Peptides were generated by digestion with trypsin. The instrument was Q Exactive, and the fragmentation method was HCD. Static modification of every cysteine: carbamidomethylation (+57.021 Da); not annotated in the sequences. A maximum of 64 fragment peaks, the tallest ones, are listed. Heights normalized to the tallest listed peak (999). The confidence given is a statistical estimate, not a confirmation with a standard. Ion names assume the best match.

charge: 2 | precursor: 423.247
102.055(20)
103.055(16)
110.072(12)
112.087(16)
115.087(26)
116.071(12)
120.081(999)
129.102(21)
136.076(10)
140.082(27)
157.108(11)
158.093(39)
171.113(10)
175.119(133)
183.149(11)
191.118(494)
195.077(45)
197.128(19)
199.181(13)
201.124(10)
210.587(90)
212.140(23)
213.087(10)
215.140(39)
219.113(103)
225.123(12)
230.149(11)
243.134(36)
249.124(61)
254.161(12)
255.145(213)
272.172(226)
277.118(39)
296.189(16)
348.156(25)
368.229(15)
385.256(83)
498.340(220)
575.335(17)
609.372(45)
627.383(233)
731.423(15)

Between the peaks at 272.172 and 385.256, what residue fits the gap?
The gap comes to 113.084. The residue that fits is leucine or isoleucine (L/I), residue mass 113.084.

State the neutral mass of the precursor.
844.479 Da [(m/z − 1.00728) × 2].

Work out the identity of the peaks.
ion	m/z
y1	175.119
y2	272.172
y3	385.256
y4	498.340
y5	627.383
b2	219.113
b3	348.156
y1-H2O	157.108
y1-NH3	158.093
y2-H2O	254.161
y2-NH3	255.145
y3-NH3	368.229
y5-H2O	609.372
a2	191.118
EL-CO internal	215.140
EL-H2O internal	225.123
EL internal	243.134
FE-CO internal	249.124
FE internal	277.118
E immonium	102.055
R-NH3 immonium	112.087
F immonium	120.081

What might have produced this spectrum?
  AFELIPR - confident, 99%

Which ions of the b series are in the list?
b2 and b3.

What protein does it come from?
Uncharacterized protein (BOX15_Mlig028919g1, A0A267EVE8), residues 444 to 450 (other genes whose proteins hold it: 2).

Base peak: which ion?
The peak at m/z 120.081 is the ion F immonium, which here means the immonium ion of phenylalanine.